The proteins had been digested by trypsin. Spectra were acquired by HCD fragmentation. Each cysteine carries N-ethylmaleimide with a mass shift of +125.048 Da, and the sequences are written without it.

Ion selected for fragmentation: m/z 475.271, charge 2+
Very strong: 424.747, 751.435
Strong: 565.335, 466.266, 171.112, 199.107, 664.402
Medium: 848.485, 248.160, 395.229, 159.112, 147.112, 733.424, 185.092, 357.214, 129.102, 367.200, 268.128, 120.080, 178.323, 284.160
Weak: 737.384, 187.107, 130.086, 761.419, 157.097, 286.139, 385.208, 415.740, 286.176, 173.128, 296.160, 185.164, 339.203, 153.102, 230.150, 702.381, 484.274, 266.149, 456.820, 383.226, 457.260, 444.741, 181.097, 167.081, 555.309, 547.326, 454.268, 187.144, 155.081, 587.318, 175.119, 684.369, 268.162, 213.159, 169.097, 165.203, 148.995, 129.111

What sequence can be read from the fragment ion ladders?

Precursor at m/z 475.271 and 2+, hence neutral mass 948.527 Da.

y series, read from the C-terminus, beginning at water plus a proton (19.018):
y1 147.112: +128.094 = K
y2 248.160: +101.048 = T
y3 395.229: +147.069 = F
y4 466.266: +71.037 = A
y5 565.335: +99.069 = V
y6 664.402: +99.067 = V
y7 751.435: +87.033 = S
y8 848.485: +97.050 = P
Subtracting the last y ion from MH+: 101.05 = T

b ladder, read from the N-terminal end, beginning with a proton (1.007):
b2 199.107: +198.100 = a gap that fits P + T (order open)
b3 286.139: +87.032 = S
b4 385.208: +99.069 = V
b5 484.274: +99.066 = V
b6 555.309: +71.035 = A
b7 702.381: +147.072 = F
Mass difference, last b ion to MH+ minus H2O: 229.14 = a gap that fits K + T (order open)

matched_peptide = TPSVVAFTK; calculated_mass = 948.528 Da.

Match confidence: secure
Identified fragments:
* 147.112 = y1
* 248.160 = y2
* 395.229 = y3
* 466.266 = y4
* 565.335 = y5
* 664.402 = y6
* 751.435 = y7
* 848.485 = y8
* 424.747 = y8^2+
* 199.107 = b2
* 286.139 = b3
* 385.208 = b4
* 484.274 = b5
* 555.309 = b6
* 702.381 = b7
* 129.102 = y1-18
* 130.086 = y1-17
* 230.150 = y2-18
* 547.326 = y5-18
* 733.424 = y7-18
* 415.740 = y8-18^2+
* 181.097 = b2-18
* 268.128 = b3-18
* 367.200 = b4-18
* 684.369 = b7-18
* 171.112 = a2
* 357.214 = a4
* 157.097 = int(PS-28)
* 159.112 = int(SV-28)
* 167.081 = int(PS-18)
* 169.097 = int(SV-18)
* 185.092 = int(PS)
* 187.107 = int(SV)
* 266.149 = int(PSV-18)
* 284.160 = int(PSV)
* 286.176 = int(SVV)
* 383.226 = int(PSVV)
* 454.268 = int(PSVVA)
* 120.080 = F immonium